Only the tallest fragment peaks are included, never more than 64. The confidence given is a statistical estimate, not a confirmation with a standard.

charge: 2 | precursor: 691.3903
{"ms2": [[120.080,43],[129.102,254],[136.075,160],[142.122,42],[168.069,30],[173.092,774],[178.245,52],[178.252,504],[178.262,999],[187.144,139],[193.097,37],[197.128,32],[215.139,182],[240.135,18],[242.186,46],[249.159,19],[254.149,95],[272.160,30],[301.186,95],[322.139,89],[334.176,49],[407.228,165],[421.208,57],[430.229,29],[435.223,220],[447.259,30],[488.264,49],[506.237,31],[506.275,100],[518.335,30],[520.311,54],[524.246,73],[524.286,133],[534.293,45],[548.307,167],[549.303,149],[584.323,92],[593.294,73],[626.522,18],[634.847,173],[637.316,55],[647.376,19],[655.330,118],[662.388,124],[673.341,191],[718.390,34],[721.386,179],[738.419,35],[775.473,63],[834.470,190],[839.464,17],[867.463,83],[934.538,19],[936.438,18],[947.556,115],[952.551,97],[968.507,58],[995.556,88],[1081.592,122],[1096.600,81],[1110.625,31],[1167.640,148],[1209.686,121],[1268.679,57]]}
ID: ITGYIIKYEKPG [99%]
Formula: C66H104N14O18
Intensity explained: 54%
Backbone bonds with an ion: 10 of 11
Species: Homo sapiens
Measured neutral mass: 1380.766 Da
Order taken from the database: P11-G12
Interpreted peaks:
173.092: y2
301.186: y3
430.229: y4
593.294: y5
721.386: y6
834.470: y7
947.556: y8
1110.625: y9
1167.640: y10
584.323: y10²⁺
1268.679: y11
634.847: y11²⁺
215.139: b2
272.160: b3
435.223: b4
548.307: b5
952.551: b8
1081.592: b9
1209.686: b10
197.128: b2-H2O
254.149: b3-H2O
934.538: b8-H2O
187.144: a2
407.228: a4
520.311: a5
242.186: int IK
322.139: int TGY
334.176: int GYI
421.208: int KYE
447.259: int GYII
518.335: int YIIK
534.293: int IKYE
549.303: int KYEK
136.075: imm Y

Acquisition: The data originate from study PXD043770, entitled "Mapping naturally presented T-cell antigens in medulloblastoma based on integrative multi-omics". The sample originates from Homo sapiens. Experimental condition: material: brain tumor tissue; clinical group: medulloblastoma; extract: HLA class II immunoprecipitation (Tü39 and L243). Digestion protocol: none (no protease). The measurements used Orbitrap Fusion Lumos as the mass spectrometer and HCD for fragmentation.